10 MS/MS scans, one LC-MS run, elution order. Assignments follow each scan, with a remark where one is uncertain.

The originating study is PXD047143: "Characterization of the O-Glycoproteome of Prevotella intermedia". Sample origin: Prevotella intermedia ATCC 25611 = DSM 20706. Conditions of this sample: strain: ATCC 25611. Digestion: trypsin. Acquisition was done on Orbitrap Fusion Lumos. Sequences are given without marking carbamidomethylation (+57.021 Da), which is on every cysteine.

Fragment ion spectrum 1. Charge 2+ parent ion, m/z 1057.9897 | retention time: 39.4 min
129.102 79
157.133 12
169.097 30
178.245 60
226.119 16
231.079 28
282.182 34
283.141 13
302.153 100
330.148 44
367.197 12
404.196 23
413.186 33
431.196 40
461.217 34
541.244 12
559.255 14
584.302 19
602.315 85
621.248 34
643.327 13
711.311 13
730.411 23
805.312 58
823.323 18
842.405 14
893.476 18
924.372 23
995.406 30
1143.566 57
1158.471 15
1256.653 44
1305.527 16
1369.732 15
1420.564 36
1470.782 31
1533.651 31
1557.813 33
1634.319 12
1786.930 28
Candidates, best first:
* GDKPAIIDFYATW[+15.9949]CGPCK (confidence 90%)
Elemental formula: C95H139N23O28S2; Backbone bonds with an ion: 10 of 17; Species: Prevotella intermedia
Peak assignments: 129.10: y_1-H2O, 282.18: PAI internal, 283.14: b_3-H2O, 404.20: y_3, 461.22: y_4, 621.25: y_5, 823.32: y_6, 924.37: y_7, 995.41: y_8, 1158.47: y_9, 1305.53: y_10, 1420.56: y_11, 1533.65: y_12

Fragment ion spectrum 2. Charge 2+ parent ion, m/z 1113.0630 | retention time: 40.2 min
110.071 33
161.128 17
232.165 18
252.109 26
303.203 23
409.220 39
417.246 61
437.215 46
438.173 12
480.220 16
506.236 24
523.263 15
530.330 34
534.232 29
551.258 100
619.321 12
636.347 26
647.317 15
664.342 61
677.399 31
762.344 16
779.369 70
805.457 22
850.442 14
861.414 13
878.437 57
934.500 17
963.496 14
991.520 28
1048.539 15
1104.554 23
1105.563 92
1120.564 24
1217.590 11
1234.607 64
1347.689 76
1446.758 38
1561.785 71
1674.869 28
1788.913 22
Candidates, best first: unknown

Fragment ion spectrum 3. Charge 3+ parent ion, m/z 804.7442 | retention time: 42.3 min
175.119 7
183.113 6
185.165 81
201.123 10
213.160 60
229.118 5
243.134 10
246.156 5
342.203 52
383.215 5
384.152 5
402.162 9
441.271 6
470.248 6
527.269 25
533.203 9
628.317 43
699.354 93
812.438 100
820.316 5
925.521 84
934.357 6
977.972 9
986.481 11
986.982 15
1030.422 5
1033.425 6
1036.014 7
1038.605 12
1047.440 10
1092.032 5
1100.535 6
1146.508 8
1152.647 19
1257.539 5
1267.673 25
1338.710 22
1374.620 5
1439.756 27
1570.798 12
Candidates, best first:
* VIEVN[+0.9840]GTQMTADNIIIATGSHAR (confidence 90%)
Elemental formula: C101H170N30O36S; Backbone bonds with an ion: 18 of 22
Peak assignments: 175.12: y_1, 185.17: a_2, 201.12: EV-CO internal, 213.16: b_2, 229.12: EV internal, 243.13: IE internal, 246.16: y_2, 342.20: b_3, 383.22: y_3, 402.16: N[+0.9840]GTQ internal, 441.27: b_4, 470.25: y_4, 527.27: y_5, 628.32: y_6, 699.35: y_7, 812.44: y_8, 925.52: y_9, 977.97: y_19-NH3++, 986.48: y_19++, 986.98: y_19++ iso1, 1036.01: y_20++, 1038.61: y_10, 1092.03: y_21-NH3++, 1100.54: y_21++, 1152.65: y_11, 1267.67: y_12, 1338.71: y_13, 1374.62: b_13, 1439.76: y_14, 1570.80: y_15

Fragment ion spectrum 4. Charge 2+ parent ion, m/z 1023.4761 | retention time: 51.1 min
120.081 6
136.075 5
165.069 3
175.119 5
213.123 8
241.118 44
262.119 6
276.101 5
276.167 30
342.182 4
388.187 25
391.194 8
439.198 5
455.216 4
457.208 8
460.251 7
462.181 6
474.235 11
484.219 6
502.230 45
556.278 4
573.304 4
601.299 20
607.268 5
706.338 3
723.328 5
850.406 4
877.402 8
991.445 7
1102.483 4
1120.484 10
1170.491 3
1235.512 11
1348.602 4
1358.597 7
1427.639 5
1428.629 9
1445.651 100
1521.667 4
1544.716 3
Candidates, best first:
* [+26.0157]-VDFNVPLDENGNVTDDTR (confidence 90%)
Backbone bonds with an ion: 14 of 17; Species: Prevotella intermedia
Peak assignments: 120.08: imm. F, 175.12: y_1, 213.12: a_2, 241.12: b_2, 262.12: FN internal, 276.17: y_2, 388.19: b_3, 391.19: y_3, 455.22: PLDE internal, 474.24: a_4, 484.22: b_4-H2O, 502.23: b_4, 573.30: a_5, 601.30: b_5, 607.27: y_5, 706.34: y_6, 723.33: y_13++, 877.40: y_8, 991.45: y_9, 1102.48: y_10-H2O, 1120.48: y_10, 1235.51: y_11, 1348.60: y_12, 1427.64: y_13-H2O, 1428.63: y_13-NH3, 1445.65: y_13, 1544.72: y_14

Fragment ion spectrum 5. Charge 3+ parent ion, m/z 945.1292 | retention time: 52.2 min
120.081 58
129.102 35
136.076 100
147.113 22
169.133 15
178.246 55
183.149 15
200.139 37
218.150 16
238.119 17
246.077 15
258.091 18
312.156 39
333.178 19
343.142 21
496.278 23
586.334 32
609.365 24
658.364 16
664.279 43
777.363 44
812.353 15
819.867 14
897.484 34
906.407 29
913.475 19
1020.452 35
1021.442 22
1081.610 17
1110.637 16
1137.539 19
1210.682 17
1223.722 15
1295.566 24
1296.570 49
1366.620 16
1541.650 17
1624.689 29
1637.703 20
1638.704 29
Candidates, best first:
* KAWSIP[+15.9949]VDIALPCAFQNELSEDDAK (confidence 30%)
* KAW[+15.9949]SIPVDIALPCAFQNELSEDDAK (confidence 10%)
The fragments leave the site open.
Peak assignments (best match): 120.08: imm. F, 129.10: y_1-H2O, 147.11: y_1, 200.14: b_2, 218.15: y_2, 333.18: y_3, 586.33: b_5, 664.28: y_6, 777.36: y_7, 812.35: y_14++, 906.41: y_8, 913.48: b_8, 1020.45: y_9, 1210.68: b_11, 1295.57: y_11, 1366.62: y_12

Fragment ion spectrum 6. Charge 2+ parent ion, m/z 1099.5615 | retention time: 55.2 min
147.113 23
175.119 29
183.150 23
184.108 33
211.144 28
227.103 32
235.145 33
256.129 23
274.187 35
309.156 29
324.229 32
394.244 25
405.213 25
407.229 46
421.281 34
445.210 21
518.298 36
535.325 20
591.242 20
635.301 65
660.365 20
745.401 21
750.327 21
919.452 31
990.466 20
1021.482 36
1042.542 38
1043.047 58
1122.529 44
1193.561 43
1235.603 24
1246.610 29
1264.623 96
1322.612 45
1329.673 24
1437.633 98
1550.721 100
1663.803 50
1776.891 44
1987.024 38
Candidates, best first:
* NPPILILDEATSALDTESE[+14.0157]R (confidence 45%)
* NPPILILDEATSALDTE[+14.0157]SER (confidence 40%)
The fragments leave the site open.
Peak assignments (best match): 175.12: y_1, 183.15: PI-CO internal, 184.11: a_2, 211.14: PI internal, 309.16: b_3, 324.23: PIL internal, 405.21: y_3, 421.28: PPIL internal, 518.30: b_5-NH3, 535.33: b_5, 635.30: y_5, 750.33: y_6, 1021.48: y_9, 1042.54: y_19++, 1043.05: y_19++ iso1, 1122.53: y_10, 1193.56: y_11, 1322.61: y_12, 1437.63: y_13, 1550.72: y_14, 1663.80: y_15, 1776.89: y_16, 1987.02: y_18

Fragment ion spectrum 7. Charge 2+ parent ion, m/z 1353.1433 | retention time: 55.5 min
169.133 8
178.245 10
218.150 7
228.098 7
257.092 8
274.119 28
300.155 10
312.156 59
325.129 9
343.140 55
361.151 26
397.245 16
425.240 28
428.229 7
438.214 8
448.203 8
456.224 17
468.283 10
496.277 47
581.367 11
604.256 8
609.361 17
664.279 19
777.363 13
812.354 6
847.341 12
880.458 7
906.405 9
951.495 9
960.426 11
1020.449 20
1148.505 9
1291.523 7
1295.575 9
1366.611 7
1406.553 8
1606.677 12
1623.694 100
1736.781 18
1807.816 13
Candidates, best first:
* AW[+15.9949]SIPVDIALPCAFQNELSEDDAK (confidence 75%)
Peak assignments: 218.15: y_2, 274.12: b_2, 300.16: DIA internal, 312.16: PVD internal, 343.14: b_3-H2O, 361.15: b_3, 397.25: SIPV internal, 425.24: IPVD internal, 448.20: y_4, 456.22: b_4-H2O, 496.28: PVDIA internal, 604.26: PCAFQ internal, 609.36: PVDIAL internal, 664.28: y_6, 777.36: y_7, 812.35: y_14++, 880.46: b_8-H2O, 906.41: y_8, 951.50: b_9-H2O, 1020.45: y_9, 1148.51: y_10, 1295.58: y_11, 1366.61: y_12, 1606.68: y_14-NH3, 1623.69: y_14, 1736.78: y_15, 1807.82: y_16

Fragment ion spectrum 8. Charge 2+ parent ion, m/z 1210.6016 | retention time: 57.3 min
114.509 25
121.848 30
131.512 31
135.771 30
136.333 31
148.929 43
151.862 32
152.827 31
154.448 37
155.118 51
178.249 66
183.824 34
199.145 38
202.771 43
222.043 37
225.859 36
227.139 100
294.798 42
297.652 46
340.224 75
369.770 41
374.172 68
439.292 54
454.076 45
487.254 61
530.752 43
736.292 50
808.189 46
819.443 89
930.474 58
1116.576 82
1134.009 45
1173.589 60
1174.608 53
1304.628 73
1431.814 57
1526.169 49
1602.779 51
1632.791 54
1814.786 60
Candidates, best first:
* [+26.0157]-TVLVYGHYDVMPAEPFELWK (confidence 35%)
Peak assignments: 199.15: a_2, 227.14: b_2, 340.22: b_3, 374.17: EPF internal, 439.29: b_4, 487.25: PFEL internal, 819.44: y_6, 930.47: y_7-H2O, 1116.58: y_9, 1173.59: b_10, 1304.63: b_11

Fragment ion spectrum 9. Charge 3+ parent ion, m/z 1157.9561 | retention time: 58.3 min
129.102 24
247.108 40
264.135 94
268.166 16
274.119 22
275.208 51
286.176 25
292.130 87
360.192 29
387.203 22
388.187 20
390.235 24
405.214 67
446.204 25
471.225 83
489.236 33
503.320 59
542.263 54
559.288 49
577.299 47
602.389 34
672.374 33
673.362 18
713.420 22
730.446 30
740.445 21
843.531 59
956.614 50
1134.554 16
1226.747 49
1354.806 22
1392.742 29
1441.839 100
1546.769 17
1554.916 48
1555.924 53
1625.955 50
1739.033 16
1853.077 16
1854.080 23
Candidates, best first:
* QYITAIMN[+0.9840]GEVNGVQNLALSQGNVILQVLDKK (confidence 45%)
* QYITAIMNGEVN[+0.9840]GVQNLALSQGNVILQVLDKK (confidence 45%)
* QYITAIMNGEVNGVQN[+0.9840]LALSQGNVILQVLDKK (confidence 5%)
The fragments leave the site open.
Peak assignments (best match): 129.10: y_1-H2O, 264.14: a_2, 268.17: ITA-H2O internal, 274.12: b_2-H2O, 275.21: y_2, 286.18: ITA internal, 292.13: b_2, 387.20: b_3-H2O, 388.19: b_3-NH3, 390.24: y_3, 405.21: b_3, 489.24: b_4-NH3, 503.32: y_4, 559.29: b_5-H2O, 577.30: b_5, 602.39: y_5, 672.37: b_6-H2O, 673.36: b_6-NH3, 713.42: y_6-NH3, 730.45: y_6, 843.53: y_7, 956.61: y_8, 1226.75: y_11, 1354.81: y_12, 1441.84: y_13, 1554.92: y_14, 1555.92: y_14 iso1, 1625.96: y_15, 1739.03: y_16, 1853.08: y_17, 1854.08: y_17 iso1

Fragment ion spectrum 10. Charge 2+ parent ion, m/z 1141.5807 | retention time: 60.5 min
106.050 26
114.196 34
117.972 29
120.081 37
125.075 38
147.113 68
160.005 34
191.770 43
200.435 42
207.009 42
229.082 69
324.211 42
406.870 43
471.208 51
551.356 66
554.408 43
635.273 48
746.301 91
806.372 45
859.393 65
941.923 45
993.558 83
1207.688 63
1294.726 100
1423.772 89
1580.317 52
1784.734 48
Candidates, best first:
* [+42.0106]-ADLEM[+15.9949]QIESLTEELAYLKK (confidence 85%)
Elemental formula: C100H164N22O36S; Backbone bonds with an ion: 9 of 18; Species: Homo sapiens
Peak assignments: 147.11: y_1, 229.08: b_2, 471.21: b_4, 551.36: y_4, 746.30: b_6, 859.39: b_7, 993.56: y_8, 1207.69: y_10, 1294.73: y_11, 1423.77: y_12